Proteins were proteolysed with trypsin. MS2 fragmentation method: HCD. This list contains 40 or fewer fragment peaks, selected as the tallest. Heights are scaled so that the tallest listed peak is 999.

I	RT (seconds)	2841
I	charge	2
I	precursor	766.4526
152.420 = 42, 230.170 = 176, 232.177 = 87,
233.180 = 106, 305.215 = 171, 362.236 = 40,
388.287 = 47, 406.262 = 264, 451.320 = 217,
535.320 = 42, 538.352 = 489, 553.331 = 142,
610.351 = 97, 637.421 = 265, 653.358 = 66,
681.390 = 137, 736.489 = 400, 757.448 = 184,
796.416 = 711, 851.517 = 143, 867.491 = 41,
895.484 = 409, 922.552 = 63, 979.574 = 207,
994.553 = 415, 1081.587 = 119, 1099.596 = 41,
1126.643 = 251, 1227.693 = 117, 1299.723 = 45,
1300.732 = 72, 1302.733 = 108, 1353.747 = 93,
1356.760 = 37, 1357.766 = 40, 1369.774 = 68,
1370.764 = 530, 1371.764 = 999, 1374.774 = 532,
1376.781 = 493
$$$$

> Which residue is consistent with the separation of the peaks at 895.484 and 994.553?
Gap 99.069: valine (V), residue mass 99.068.

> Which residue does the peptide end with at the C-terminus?
Lysine [K].

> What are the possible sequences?
(tmtpro)-TFGADVVSK(tmtpro) (99%)

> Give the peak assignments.
whole tag = 305.215 | b1 = 406.262 | y1 = 451.320 | b2-H2O = 535.320 | y2 = 538.352 | b2 = 553.331 | b3 = 610.351 | y3 = 637.421 | b4 = 681.390 | y4 = 736.489 | precursor-H2O++ = 757.448 | b5 = 796.416 | y5 = 851.517 | a6 = 867.491 | b6 = 895.484 | y6 = 922.552 | y7 = 979.574 | b7 = 994.553 | b8 = 1081.587 | y8 = 1126.643

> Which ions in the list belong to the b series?
b1, b2, b3, b4, b5, b6, b7 and b8.

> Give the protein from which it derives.
Serine/threonine-protein phosphatase PP1-beta catalytic subunit (Ppp1cb, P62141), residues 225 to 233.